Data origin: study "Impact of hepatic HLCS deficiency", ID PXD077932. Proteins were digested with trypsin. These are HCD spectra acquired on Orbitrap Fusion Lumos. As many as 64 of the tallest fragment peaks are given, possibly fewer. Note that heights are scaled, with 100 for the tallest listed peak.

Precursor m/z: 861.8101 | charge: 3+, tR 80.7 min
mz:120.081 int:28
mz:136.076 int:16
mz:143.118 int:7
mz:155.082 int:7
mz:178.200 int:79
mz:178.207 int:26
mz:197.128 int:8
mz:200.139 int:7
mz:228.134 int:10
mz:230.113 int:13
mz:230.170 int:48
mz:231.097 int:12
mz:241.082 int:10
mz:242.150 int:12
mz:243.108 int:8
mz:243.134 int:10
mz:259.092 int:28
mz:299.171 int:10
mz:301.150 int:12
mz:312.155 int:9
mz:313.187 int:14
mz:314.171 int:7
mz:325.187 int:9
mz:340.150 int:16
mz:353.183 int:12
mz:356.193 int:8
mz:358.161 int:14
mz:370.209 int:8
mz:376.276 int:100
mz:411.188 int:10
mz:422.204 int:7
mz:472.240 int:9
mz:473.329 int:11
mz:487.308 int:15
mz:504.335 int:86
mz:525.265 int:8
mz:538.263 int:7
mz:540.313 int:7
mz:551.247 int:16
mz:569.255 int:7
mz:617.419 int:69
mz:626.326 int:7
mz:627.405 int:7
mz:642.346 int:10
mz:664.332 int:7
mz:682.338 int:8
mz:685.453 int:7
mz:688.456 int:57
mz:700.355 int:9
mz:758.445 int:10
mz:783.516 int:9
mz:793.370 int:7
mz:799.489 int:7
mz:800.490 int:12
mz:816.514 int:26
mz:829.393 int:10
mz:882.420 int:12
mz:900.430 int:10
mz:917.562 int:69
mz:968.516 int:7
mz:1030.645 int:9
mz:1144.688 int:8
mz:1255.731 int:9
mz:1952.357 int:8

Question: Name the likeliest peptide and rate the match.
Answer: EEVAGTLEAVQAIQNITQALQK(tmt) (prob. 0.99)

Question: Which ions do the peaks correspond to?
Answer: 200.139 is internal-VQ-CO, 228.134 is internal-VQ, 230.113 is internal-TQ, 230.170 is whole tag, 231.097 is a2+, 241.082 is b2-H2O+, 242.150 is internal-IQ, 243.108 is internal-QN, 243.134 is internal-LE, 259.092 is b2+, 299.171 is internal-AVQ, 301.150 is internal-TQA, 313.187 is internal-QAI, 314.171 is internal-LEA, 340.150 is b3-H2O+, 356.193 is internal-IQN, 358.161 is b3+, 370.209 is internal-AVQA, 376.276 is y1+, 411.188 is b4-H2O+, 487.308 is y2-NH3+, 504.335 is y2+, 569.255 is b6-H2O+, 617.419 is y3+, 682.338 is b7-H2O+, 688.456 is y4+, 700.355 is b7+, 799.489 is y5-NH3+, 816.514 is y5+, 829.393 is b8+, 882.420 is b9-H2O+, 900.430 is b9+, 917.562 is y6+, 1030.645 is y7+, 1144.688 is y8+, 1255.731 is y9-NH3+

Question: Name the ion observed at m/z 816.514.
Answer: m/z 816.514 = y5+; the last 5 residues (QALQK), charge 1+.

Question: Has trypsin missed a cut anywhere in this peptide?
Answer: Count: 0.

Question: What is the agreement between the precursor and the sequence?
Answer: The calculated m/z is 861.8112, so the error is -1.3 ppm.